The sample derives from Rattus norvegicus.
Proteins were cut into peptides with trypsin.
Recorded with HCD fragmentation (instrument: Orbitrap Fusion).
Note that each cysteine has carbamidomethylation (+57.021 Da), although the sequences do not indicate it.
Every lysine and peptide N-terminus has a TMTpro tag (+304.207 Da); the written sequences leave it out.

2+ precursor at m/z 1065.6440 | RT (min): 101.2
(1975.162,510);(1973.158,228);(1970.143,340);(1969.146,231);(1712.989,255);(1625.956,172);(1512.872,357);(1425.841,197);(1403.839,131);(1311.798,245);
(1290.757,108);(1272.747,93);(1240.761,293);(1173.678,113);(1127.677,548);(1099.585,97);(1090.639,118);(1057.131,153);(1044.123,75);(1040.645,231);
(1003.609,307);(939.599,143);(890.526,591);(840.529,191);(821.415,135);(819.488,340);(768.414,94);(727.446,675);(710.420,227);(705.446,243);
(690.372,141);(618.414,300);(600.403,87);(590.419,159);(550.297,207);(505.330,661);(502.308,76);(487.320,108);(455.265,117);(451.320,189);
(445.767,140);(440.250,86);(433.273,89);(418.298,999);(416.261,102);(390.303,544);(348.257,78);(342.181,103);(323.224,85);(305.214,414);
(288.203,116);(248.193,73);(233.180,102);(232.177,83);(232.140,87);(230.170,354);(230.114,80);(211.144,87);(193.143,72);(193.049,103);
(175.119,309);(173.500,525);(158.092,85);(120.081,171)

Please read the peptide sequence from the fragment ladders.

The precursor at m/z 1065.6440 with charge 2+ has a neutral mass of 2129.273 Da.

The y series goes from the C-terminus, and its starting value is water plus a proton (19.018):
y1 175.119: +156.101 = R
y2 288.203: +113.084 = L/I
y3 416.261: +128.058 = Q
y 727.446: +311.185 = residues left unassigned
y 840.529: +113.083 = L/I
y 939.599: +99.070 = V
y 1040.645: +101.046 = T
y 1127.677: +87.032 = S
y 1240.761: +113.084 = L/I
y 1311.798: +71.037 = A
y 1425.841: +114.043 = N
y 1512.872: +87.031 = S
y 1625.956: +113.084 = L/I
y 1712.989: +87.033 = S
How far from the last y ion to MH+? 417.29 = L/I with the terminal +304.21

b ions, from the N-terminus, starting at a proton (1.007):
b1 418.298: +417.291 = L/I with the terminal +304.21
b2 505.330: +87.032 = S
b3 618.414: +113.084 = L/I
b4 705.446: +87.032 = S
b5 819.488: +114.042 = N
b6 890.526: +71.038 = A
b7 1003.609: +113.083 = L/I
b8 1090.639: +87.030 = S
b10 1290.757: +200.118 = a mass that would fit L/I + S, or T + V
b11 1403.839: +113.082 = L/I

Partial sequence: LSLSNALSTVL[311.185 Da]QLR. Leu and Ile weigh the same, so both are written L.

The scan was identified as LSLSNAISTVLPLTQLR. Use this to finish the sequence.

PLT weighs 311.185, for the gap of 311.185.
Its calculated mass is 2129.274 Da, and the precursor gives 2129.273.

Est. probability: 99%
Assignments:
b(1) 418.298
y(6) 727.446
b(2) 505.330
b(6) 890.526
y(10) 1127.677
a(1) 390.303
intact tag 305.214
y(14) 1512.872
b(5) 819.488
y(1) 175.119
b(7) 1003.609
b(3) 618.414
y(11) 1240.761
y(16) 1712.989
y(12) 1311.798
b(4) 705.446
y(9) 1040.645
y(6)-NH3 710.420
y(13) 1425.841
y(7) 840.529
y(15) 1625.956
a(3) 590.419
parent-NH3²⁺ 1057.131
y(8) 939.599
b(11) 1403.839
b(8) 1090.639
y(2) 288.203
b(9)-H2O 1173.678
b(2)-H2O 487.320
b(10) 1290.757
y(3) 416.261
b(10)-H2O 1272.747
int(LP) 211.144
b(3)-H2O 600.403
int(PLTQ) 440.250
y(1)-NH3 158.092
int(TQ) 230.114